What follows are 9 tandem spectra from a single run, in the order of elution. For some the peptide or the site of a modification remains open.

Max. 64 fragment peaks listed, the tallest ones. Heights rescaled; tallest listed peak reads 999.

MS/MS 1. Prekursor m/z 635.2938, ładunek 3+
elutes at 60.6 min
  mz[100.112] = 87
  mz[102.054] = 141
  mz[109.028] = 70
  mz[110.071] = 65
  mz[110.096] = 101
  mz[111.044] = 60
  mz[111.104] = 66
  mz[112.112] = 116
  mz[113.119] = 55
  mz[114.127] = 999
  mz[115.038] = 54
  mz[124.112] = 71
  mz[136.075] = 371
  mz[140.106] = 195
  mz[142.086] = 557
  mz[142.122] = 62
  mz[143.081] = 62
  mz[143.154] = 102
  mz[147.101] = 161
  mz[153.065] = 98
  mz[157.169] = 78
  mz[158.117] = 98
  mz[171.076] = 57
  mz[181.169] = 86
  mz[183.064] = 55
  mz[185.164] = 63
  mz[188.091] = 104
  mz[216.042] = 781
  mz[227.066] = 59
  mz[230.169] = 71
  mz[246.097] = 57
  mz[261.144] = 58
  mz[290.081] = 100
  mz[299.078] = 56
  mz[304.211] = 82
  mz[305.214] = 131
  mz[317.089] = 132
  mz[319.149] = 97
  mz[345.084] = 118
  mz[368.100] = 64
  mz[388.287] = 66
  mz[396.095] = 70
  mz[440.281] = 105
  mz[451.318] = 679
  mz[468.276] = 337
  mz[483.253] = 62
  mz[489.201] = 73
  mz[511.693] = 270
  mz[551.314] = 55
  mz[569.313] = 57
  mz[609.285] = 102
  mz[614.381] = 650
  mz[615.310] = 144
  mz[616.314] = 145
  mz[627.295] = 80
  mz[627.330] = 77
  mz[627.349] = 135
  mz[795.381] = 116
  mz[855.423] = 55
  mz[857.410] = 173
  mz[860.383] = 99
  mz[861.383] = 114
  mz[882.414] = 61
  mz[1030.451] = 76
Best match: [TMTpro]-YM[Oxidation]EDSTY[Phospho]YK[TMTpro]
Est. probability: 98%
Labelled peaks:
m/z 451.318: y1 +K[TMTpro]
m/z 614.381: y2 +Y
m/z 857.410: y3 +Y[Phospho]
m/z 468.276: b1 +[TMTpro]-Y
m/z 615.310: b2 +M[Oxidation]
m/z 551.314: b2-CH4SO
m/z 795.381: b4-CH4SO
m/z 882.414: b5-CH4SO
m/z 440.281: a1
m/z 102.054: imm(E)
m/z 136.075: imm(Y)
m/z 216.042: imm(Y(ph))
m/z 305.214: tag ion

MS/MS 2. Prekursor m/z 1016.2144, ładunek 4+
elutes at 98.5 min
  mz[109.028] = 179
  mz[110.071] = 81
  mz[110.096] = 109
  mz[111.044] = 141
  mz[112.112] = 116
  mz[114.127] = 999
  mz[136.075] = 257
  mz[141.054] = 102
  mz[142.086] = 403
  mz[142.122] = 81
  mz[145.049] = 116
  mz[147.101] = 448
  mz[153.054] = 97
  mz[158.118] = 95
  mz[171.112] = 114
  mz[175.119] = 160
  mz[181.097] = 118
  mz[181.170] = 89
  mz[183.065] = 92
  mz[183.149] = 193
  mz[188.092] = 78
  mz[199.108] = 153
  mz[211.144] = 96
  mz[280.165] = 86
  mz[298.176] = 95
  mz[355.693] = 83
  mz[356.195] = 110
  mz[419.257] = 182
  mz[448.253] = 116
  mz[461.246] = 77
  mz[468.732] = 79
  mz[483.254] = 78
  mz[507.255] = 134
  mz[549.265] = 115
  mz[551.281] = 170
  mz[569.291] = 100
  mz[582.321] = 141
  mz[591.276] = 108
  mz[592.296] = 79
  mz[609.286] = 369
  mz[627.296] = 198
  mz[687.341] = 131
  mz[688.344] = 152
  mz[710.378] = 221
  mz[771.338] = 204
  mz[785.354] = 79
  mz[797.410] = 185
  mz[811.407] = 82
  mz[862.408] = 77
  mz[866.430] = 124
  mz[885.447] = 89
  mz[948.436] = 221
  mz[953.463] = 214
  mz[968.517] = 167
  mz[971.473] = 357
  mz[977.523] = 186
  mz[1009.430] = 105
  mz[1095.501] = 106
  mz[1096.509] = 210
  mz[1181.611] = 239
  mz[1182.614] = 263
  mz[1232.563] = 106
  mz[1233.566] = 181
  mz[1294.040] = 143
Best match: [TMTpro]-NYQSSSPLPTVGSSY[Phospho]SSPDYSLQHFSSSPESQAR
Est. probability: 55%
Other possibilities: [TMTpro]-NYQSSSPLPTVGSSYSSPDY[Phospho]SLQHFSSSPESQAR [10%]; [TMTpro]-NYQSSSPLPTVGSSYSS[Phospho]PDYSLQHFSSSPESQAR [10%]; anything else [25%]
These differ only in where the modification sits.
Labelled peaks for the leading candidate:
m/z 175.119: y1 +R
m/z 461.246: y4 +SQA
m/z 687.341: y6 +PE
m/z 948.436: y9 +SSS
m/z 1095.501: y10 +F
m/z 1232.563: y11 +H
m/z 862.408: y15++
m/z 419.257: b1 +[TMTpro]-N
m/z 582.321: b2 +Y
m/z 710.378: b3 +Q
m/z 797.410: b4 +S
m/z 971.473: b6 +SS
m/z 1181.611: b8 +PL
m/z 866.430: b5-H2O
m/z 953.463: b6-H2O
m/z 280.165: SPL-H2O internal
m/z 298.176: SPL internal
m/z 110.071: imm(H)
m/z 136.075: imm(Y)
m/z 1182.614: b8 isotope

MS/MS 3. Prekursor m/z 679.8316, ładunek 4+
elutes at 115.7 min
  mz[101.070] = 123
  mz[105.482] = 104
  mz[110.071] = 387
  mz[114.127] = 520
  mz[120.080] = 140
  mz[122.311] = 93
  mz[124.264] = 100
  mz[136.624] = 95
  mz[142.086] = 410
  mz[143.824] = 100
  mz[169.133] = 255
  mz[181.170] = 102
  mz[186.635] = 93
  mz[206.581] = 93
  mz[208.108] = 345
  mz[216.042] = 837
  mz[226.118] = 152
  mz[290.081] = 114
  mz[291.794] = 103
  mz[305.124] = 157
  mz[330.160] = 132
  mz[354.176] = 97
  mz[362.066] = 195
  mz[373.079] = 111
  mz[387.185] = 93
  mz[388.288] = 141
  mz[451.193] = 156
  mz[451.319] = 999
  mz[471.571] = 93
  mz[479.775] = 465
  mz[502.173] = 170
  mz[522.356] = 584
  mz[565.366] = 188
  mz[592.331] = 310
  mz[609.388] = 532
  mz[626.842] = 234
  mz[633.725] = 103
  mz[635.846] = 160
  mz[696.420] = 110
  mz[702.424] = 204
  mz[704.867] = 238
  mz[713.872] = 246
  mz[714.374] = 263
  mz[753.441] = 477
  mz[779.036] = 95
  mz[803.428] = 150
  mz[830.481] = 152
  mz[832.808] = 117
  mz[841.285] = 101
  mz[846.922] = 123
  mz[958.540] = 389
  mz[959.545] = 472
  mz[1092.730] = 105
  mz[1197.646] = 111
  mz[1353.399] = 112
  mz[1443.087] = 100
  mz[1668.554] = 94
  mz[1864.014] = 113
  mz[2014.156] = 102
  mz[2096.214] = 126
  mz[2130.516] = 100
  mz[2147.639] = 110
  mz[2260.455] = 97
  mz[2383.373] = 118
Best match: [TMTpro]-FIHQQPQSSS[Phospho]PVY[Phospho]GSSAK[TMTpro]
Est. probability: 70%
Other possibilities: [TMTpro]-FIHQQPQSS[Phospho]SPVY[Phospho]GSSAK[TMTpro] [15%]; [TMTpro]-FIHQQPQS[Phospho]SSPVY[Phospho]GSSAK[TMTpro] [10%]
These differ only in where the modification sits.
Labelled peaks for the leading candidate:
m/z 451.319: y1 +K[TMTpro]
m/z 522.356: y2 +A
m/z 609.388: y3 +S
m/z 696.420: y4 +S
m/z 753.441: y5 +G
m/z 565.366: b2 +[TMTpro]-FI
m/z 702.424: b3 +H
m/z 830.481: b4 +Q
m/z 958.540: b5 +Q
m/z 479.775: b5++
m/z 592.331: b7++ +PQ
m/z 635.846: b8++ +S
m/z 626.842: b8-H2O++
m/z 713.872: b10-H3PO4++
m/z 226.118: QP internal
m/z 354.176: QQP internal
m/z 101.070: imm(Q)
m/z 110.071: imm(H)
m/z 120.080: imm(F)
m/z 216.042: imm(Y(ph))
m/z 714.374: b10-H3PO4++ isotope
m/z 959.545: b5 isotope

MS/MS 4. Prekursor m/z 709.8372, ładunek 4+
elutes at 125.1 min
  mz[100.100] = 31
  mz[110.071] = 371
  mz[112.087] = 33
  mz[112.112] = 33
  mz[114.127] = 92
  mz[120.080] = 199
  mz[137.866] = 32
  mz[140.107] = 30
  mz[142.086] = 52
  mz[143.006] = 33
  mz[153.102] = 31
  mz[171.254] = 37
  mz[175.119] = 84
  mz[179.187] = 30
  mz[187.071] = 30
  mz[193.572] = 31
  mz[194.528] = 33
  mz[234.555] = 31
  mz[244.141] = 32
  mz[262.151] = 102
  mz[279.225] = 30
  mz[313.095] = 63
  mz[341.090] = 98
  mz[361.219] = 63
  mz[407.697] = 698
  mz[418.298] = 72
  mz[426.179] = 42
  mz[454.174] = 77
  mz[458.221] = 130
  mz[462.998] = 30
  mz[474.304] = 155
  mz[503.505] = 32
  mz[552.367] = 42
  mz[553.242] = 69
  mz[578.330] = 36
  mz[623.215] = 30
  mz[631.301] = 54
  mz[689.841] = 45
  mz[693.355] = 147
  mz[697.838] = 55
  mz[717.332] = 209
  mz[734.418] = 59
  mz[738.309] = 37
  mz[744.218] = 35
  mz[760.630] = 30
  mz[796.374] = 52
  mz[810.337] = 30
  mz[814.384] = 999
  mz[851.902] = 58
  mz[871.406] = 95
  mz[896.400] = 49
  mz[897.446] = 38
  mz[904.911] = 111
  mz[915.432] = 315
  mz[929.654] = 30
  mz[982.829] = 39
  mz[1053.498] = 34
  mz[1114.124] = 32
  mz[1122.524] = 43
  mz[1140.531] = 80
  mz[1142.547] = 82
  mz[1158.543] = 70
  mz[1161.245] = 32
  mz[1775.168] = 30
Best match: [TMTpro]-TM[Oxidation]TC[Carbamidomethyl]FQELVT[Phospho]FRDVAIDFSR
Est. probability: 35%
Other possibilities: [TMTpro]-TM[Oxidation]TC[Carbamidomethyl]FQELVTFRDVAIDFS[Phospho]R [20%]; anything else [45%]
These differ only in where the modification sits.
Labelled peaks for the leading candidate:
m/z 175.119: y1 +R
m/z 262.151: y2 +S
m/z 1142.547: y18++
m/z 814.384: b4
m/z 244.141: y2-H2O
m/z 796.374: b4-H2O
m/z 897.446: b5-CH4SO
m/z 112.087: imm(R-NH3)
m/z 120.080: imm(F)

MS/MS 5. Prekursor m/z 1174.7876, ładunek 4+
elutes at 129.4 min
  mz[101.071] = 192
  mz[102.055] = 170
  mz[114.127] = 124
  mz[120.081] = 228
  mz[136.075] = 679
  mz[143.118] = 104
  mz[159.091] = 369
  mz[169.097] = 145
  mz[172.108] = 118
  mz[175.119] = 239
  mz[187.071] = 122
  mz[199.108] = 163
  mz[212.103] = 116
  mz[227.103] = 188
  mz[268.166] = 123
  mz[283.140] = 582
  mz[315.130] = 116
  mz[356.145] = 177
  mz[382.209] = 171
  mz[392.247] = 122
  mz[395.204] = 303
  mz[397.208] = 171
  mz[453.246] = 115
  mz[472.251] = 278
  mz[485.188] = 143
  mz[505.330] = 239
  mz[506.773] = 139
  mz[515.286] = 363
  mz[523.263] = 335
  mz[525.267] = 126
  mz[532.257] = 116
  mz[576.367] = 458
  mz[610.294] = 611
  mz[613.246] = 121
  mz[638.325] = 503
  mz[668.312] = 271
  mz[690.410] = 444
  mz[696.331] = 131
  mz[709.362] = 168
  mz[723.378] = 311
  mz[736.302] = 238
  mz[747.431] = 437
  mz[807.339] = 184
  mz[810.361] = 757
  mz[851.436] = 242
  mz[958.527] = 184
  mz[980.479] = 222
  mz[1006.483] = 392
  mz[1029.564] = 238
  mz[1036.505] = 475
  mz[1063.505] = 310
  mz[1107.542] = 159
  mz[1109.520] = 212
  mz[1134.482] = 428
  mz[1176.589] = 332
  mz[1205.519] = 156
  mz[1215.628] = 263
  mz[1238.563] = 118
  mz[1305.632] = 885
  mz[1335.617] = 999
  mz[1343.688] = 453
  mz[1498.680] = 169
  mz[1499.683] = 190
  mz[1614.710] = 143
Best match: [TMTpro]-TDC[Carbamidomethyl]EPVGLEPAVEQSSAASELAEASSEELAEAPTEAPS[Phospho]PEAR
Est. probability: 90%
Labelled peaks:
m/z 175.119: y1 +R
m/z 472.251: y4 +PEA
m/z 736.302: y6 +PS[Phospho]
m/z 807.339: y7 +A
m/z 1134.482: y10 +PTE
m/z 1205.519: y11 +A
m/z 810.361: b4
m/z 1006.483: b6 +PV
m/z 1063.505: b7 +G
m/z 1176.589: b8 +L
m/z 1305.632: b9 +E
m/z 638.325: y6-H3PO4
m/z 709.362: y7-H3PO4
m/z 1036.505: y10-H3PO4
m/z 1107.542: y11-H3PO4
m/z 268.166: PAV internal
m/z 397.208: GLEP internal
m/z 525.267: PAVEQ internal
m/z 101.071: imm(Q)
m/z 102.055: imm(E)

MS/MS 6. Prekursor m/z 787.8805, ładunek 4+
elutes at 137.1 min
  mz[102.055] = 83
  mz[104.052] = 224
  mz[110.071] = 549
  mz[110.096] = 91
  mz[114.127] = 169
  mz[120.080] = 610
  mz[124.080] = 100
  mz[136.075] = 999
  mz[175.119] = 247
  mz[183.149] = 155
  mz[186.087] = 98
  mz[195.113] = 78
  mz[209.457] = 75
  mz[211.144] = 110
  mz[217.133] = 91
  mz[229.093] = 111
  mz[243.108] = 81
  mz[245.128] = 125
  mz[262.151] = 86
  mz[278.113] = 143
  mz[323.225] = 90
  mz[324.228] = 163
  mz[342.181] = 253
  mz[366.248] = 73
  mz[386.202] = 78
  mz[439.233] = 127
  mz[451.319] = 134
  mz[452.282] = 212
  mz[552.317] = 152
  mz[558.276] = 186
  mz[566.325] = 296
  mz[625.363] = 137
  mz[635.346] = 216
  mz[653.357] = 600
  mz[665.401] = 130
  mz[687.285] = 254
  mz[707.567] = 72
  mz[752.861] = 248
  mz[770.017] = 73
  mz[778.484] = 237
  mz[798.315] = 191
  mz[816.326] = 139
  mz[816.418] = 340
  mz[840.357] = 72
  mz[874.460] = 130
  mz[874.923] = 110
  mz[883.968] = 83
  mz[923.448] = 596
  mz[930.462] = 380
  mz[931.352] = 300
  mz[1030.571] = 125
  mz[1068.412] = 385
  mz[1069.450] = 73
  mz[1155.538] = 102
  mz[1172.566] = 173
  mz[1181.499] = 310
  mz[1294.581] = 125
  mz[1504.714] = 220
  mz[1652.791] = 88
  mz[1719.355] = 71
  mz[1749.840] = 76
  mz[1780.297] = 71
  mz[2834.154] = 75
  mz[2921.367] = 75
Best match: [TMTpro]-FNSYNNAGMPPFPIIIHDEPTY[Phospho]AR
Est. probability: 99%
Labelled peaks:
m/z 175.119: y1 +R
m/z 687.285: y5
m/z 816.326: y6 +E
m/z 931.352: y7 +D
m/z 1068.412: y8 +H
m/z 1181.499: y9 +I
m/z 1294.581: y10 +I
m/z 1504.714: y12 +PI
m/z 752.861: y12++
m/z 874.923: y14++ +PF
m/z 923.448: y15++ +P
m/z 452.282: b1 +[TMTpro]-F
m/z 566.325: b2 +N
m/z 653.357: b3 +S
m/z 816.418: b4 +Y
m/z 930.462: b5 +N
m/z 1172.566: b8 +NAG
m/z 798.315: y6-H2O
m/z 635.346: b3-H2O
m/z 1155.538: b8-NH3
m/z 625.363: a3
m/z 183.149: PI-CO internal
m/z 186.087: NA internal
m/z 195.113: PP internal
m/z 211.144: PI internal
m/z 217.133: PF-CO internal
m/z 229.093: NN internal
m/z 243.108: NAG internal
m/z 245.128: PF internal
m/z 278.113: YN internal
m/z 324.228: PII internal
m/z 342.181: PPF internal
m/z 439.233: PPFP internal
m/z 552.317: PPFPI internal
m/z 665.401: PPFPII internal
m/z 102.055: imm(E)
m/z 104.052: imm(M)
m/z 110.071: imm(H)
m/z 120.080: imm(F)
m/z 136.075: imm(Y)

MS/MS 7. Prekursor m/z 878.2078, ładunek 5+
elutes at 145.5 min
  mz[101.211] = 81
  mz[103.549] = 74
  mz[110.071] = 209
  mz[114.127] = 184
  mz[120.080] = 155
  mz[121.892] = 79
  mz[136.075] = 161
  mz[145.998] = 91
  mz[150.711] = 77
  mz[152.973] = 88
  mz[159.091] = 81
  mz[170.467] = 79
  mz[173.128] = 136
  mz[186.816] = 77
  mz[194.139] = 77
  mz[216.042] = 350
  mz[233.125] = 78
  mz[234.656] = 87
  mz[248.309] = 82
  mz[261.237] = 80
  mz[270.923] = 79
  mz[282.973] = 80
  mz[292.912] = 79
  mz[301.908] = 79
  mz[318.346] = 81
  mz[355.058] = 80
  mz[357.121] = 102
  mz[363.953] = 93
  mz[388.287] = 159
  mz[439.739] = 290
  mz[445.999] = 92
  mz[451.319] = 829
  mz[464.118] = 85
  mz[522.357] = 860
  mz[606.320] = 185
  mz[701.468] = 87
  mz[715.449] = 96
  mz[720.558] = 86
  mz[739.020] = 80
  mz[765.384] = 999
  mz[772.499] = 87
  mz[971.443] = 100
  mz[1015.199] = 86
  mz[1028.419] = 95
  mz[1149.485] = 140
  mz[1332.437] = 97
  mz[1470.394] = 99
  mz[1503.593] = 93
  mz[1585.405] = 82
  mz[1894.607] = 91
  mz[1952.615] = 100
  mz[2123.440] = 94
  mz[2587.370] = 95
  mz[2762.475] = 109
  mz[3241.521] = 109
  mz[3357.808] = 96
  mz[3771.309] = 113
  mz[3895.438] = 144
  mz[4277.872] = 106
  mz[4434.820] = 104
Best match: [TMTpro]-WDSYDNFSGHRDDGM[Oxidation]EEVVGHTQGPLDGSLY[Phospho]AK[TMTpro]
Est. probability: 60%
Other possibilities: anything else [40%]
Labelled peaks:
m/z 451.319: y1 +K[TMTpro]
m/z 522.357: y2 +A
m/z 765.384: y3 +Y[Phospho]
m/z 439.739: y4++ +L
m/z 606.320: b2 +[TMTpro]-WD
m/z 971.443: b5 +SYD
m/z 357.121: LY[Phospho] internal
m/z 110.071: imm(H)
m/z 120.080: imm(F)
m/z 136.075: imm(Y)
m/z 159.091: imm(W)
m/z 216.042: imm(Y(ph))

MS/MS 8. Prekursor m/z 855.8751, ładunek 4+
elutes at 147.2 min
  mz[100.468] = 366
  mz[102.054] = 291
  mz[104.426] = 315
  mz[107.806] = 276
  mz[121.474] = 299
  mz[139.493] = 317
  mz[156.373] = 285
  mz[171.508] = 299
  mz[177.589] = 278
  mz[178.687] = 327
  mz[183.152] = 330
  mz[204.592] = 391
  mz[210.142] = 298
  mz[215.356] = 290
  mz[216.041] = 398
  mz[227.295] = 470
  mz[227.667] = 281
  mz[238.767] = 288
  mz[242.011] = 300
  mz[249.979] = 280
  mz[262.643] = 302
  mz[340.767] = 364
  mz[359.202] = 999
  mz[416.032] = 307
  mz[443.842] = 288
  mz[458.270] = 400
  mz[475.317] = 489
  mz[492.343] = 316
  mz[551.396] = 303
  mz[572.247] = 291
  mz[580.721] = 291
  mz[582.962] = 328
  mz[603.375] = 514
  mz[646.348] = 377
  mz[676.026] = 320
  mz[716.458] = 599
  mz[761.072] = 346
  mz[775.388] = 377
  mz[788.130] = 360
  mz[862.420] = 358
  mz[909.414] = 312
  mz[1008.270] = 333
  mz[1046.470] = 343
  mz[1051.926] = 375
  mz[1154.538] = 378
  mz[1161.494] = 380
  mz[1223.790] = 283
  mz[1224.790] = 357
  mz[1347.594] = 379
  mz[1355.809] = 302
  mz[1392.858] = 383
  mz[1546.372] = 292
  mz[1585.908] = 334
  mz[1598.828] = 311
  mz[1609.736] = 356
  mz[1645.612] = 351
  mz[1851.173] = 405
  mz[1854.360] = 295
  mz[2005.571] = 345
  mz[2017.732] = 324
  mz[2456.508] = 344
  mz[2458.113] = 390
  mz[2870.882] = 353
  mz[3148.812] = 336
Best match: [TMTpro]-GIQLYDT[Phospho]PYEPEGQSVDS[Phospho]DSESTVSPR
Est. probability: 45%
Other possibilities: [TMTpro]-GIQLY[Phospho]DTPYEPEGQSVDS[Phospho]DSESTVSPR [35%]; [TMTpro]-GIQLYDTPY[Phospho]EPEGQSVDS[Phospho]DSESTVSPR [5%]; anything else [15%]
These differ only in where the modification sits.
Labelled peaks for the leading candidate:
m/z 359.202: y3 +SPR
m/z 458.270: y4 +V
m/z 646.348: y6 +ST
m/z 775.388: y7 +E
m/z 862.420: y8 +S
m/z 475.317: b2 +[TMTpro]-GI
m/z 603.375: b3 +Q
m/z 716.458: b4 +L
m/z 1046.470: y10-H3PO4
m/z 1161.494: y11-H3PO4
m/z 1347.594: y13-H3PO4
m/z 102.054: imm(E)

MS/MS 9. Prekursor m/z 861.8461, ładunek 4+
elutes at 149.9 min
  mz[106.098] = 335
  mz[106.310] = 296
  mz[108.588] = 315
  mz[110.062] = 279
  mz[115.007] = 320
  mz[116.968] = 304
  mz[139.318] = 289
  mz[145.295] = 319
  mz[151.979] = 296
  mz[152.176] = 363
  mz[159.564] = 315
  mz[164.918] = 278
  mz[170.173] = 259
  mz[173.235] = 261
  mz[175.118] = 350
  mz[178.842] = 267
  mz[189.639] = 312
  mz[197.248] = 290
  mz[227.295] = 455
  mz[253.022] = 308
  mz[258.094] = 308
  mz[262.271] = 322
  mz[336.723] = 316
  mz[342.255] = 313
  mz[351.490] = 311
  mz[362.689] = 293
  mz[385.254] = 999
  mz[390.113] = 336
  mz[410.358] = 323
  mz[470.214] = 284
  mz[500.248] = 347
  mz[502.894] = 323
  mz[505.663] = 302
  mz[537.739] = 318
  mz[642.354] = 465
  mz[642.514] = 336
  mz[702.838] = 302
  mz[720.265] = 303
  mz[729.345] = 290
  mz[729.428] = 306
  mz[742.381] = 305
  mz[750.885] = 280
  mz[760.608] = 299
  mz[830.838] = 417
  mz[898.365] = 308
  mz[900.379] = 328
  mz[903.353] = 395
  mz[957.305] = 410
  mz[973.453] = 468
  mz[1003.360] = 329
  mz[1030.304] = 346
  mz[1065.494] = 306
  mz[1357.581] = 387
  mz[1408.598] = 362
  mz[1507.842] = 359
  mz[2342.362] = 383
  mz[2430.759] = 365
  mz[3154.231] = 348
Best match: [TMTpro]-SQSDLDDQHDY[Phospho]DSVAS[Phospho]DEDTDQEPLR
Est. probability: 30%
Other possibilities: [TMTpro]-SQS[Phospho]DLDDQHDYDSVAS[Phospho]DEDTDQEPLR [5%]; [TMTpro]-SQS[Phospho]DLDDQHDY[Phospho]DSVASDEDTDQEPLR [5%]; anything else [60%]
These differ only in where the modification sits.
Labelled peaks for the leading candidate:
m/z 175.118: y1 +R
m/z 385.254: y3 +PL
m/z 642.354: y5 +QE
m/z 973.453: y8 +DTD
m/z 1065.494: b7
m/z 1357.581: y12-H3PO4

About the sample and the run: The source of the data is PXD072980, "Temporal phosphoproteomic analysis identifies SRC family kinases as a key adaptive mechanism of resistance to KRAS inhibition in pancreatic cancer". Organism of origin: Homo sapiens. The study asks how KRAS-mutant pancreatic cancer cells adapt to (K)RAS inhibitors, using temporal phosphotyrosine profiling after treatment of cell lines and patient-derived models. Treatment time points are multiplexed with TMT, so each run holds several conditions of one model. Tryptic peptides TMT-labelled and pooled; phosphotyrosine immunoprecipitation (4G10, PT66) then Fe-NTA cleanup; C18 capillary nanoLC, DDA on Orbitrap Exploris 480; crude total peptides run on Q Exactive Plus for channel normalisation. Experimental condition: strain: SW1990; material: pancreatic cancer cells. Peptides were generated by digestion with trypsin. The peptide ions were fragmented by HCD; the mass spectrometer was Orbitrap Exploris 480.